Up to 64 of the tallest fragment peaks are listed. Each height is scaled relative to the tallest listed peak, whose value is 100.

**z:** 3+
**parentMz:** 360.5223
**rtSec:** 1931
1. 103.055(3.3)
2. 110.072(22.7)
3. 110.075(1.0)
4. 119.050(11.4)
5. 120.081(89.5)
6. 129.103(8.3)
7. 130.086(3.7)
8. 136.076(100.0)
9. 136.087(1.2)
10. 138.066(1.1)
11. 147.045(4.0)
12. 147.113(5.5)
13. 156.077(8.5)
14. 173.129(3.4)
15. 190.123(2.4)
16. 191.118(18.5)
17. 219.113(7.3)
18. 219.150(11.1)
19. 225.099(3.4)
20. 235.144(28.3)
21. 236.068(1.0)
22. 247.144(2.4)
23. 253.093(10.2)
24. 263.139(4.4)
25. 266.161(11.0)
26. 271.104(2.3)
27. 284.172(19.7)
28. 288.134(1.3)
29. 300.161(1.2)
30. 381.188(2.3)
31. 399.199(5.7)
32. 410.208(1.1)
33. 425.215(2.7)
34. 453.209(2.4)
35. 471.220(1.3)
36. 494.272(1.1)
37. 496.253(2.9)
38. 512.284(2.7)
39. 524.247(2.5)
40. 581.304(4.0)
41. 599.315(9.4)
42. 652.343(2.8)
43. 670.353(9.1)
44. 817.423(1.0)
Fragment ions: y1 +K 147.113 | y2 +H 284.172 | y3 +D 399.199 | y4 +L 512.284 | y5 +S 599.315 | y5 2+ 300.161 | y6 +A 670.353 | y7 +F 817.423 | b2 +YV 263.139 | b3 +F 410.208 | y1-H2O 129.103 | y1-NH3 130.086 | y2-H2O 266.161 | y3-H2O 381.188 | y4-H2O 494.272 | y5-H2O 581.304 | y6-H2O 652.343 | a2 235.144 | internal-FA-CO 191.118 | internal-FA 219.113 | internal-VF-CO 219.150 | internal-DH-CO 225.099 | internal-VF 247.144 | internal-DH 253.093 | internal-SLDH 453.209 | immonium H 110.072 | immonium F 120.081 | immonium Y 136.076
Best hit: YVFASLDHK, near certain
Molecular formula: C51H74N12O14 | Calculated mass: 1078.5447 Da | Precursor mass error: +0.3 ppm | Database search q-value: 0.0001 | From protein: A-kinase anchor protein 13 (Akap13, E9Q394) | Residues: 2232-2240 | Taxon: Mus musculus

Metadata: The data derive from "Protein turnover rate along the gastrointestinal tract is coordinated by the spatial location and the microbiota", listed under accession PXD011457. Sample species: Mus musculus. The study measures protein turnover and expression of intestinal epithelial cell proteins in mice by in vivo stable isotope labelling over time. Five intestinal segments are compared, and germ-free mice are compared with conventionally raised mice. Proteins were proteolysed with trypsin. Fragmentation used: HCD.